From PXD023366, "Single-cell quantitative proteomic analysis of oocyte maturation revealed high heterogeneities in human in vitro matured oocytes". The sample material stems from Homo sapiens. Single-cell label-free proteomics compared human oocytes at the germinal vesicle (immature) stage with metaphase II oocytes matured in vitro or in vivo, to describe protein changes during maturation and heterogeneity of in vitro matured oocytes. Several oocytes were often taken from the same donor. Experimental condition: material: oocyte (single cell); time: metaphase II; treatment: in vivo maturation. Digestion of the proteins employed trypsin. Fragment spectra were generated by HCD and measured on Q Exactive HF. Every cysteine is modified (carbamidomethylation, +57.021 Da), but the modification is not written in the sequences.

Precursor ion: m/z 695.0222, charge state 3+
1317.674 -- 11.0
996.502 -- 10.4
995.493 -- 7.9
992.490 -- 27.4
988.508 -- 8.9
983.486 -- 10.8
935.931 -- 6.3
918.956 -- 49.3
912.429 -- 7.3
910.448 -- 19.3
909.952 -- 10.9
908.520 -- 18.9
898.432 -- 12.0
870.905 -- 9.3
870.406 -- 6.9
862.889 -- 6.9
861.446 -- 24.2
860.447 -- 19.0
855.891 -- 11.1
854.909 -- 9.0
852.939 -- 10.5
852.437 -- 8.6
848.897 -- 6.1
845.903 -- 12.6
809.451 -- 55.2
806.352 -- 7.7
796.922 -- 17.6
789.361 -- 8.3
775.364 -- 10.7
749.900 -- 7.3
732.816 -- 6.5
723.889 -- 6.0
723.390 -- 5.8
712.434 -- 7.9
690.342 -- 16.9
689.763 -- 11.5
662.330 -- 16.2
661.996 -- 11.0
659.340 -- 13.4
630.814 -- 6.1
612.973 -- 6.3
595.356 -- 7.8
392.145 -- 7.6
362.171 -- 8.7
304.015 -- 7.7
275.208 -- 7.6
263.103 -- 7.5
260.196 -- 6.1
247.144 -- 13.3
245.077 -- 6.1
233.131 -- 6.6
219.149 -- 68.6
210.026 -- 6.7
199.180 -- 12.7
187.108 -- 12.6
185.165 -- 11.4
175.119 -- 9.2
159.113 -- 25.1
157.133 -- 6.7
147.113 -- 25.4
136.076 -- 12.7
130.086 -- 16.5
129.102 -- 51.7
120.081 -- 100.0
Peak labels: 147.113 [y(1)+ +K], 260.196 [y(2)+ +I], 712.434 [y(6)+], 1317.674 [y(11)+], 659.340 [y(11)++], 723.390 [y(12)++ +K], 796.922 [y(13)++ +F], 861.446 [y(14)++ +E], 918.956 [y(15)++ +D], 612.973 [y(15)+++], 992.490 [y(16)++ +F], 661.996 [y(16)+++], 247.144 [b(2)+ +VF], 362.171 [b(3)+ +D], 855.891 [b(14)++], 912.429 [b(15)++ +L], 129.102 [y(1)-H2O+], 130.086 [y(1)-NH3+], 852.437 [y(14)-H2O++], 852.939 [y(14)-NH3++], 909.952 [y(15)-H2O++], 910.448 [y(15)-NH3++], 983.486 [y(16)-H2O++], 219.149 [a(2)+], 245.077 [int(DE)], 263.103 [int(FD)], 392.145 [int(FDE)], 120.081 [imm. F], 662.330 [y(16)+++ isotope], 723.889 [y(12)++ isotope]
Possible identities: {"VFDEFKPLVEEPQNLIK with a potassium ion in place of a proton (+37.956 Da) (unlocalised)": 0.90}
Taxon: Homo sapiens; Neutral mass: 2082.045 Da